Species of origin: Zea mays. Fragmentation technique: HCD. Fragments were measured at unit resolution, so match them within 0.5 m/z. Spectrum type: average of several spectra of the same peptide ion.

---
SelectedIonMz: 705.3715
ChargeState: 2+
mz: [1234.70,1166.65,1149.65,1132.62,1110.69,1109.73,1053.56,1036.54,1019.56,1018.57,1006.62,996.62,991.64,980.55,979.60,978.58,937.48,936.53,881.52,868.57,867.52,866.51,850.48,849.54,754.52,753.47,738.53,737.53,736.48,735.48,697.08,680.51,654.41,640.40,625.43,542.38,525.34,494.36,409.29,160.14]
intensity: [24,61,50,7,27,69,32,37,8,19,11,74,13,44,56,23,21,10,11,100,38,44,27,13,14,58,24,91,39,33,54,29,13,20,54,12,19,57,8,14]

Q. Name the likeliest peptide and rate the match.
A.
1) WNIQMGHSVLPK	99%

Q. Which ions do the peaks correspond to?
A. 868.57 is y8, 737.53 is y7, 996.62 is y9, 1109.73 is y10, 1166.65 is b10, 979.60 is y9-NH3, 1149.65 is b10-NH3, 980.55 is y9-NH3 iso1, 1036.54 is b9-NH3, 1053.56 is b9, 680.51 is y6, 850.48 is b7-NH3, 1110.69 is y10 iso1, 738.53 is y7 iso1, 978.58 is y9-H2O, 937.48 is b8-NH3, 525.34 is b4-NH3, 849.54 is b7-H2O, 542.38 is b4, 936.53 is b8-H2O

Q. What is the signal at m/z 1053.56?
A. For m/z 1053.56, the assignment is b9: the first 9 residues (WNIQMGHSV), charge 1+.

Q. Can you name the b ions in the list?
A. b4, b9 and b10.

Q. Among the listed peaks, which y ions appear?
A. y6, y7, y8, y9 and y10.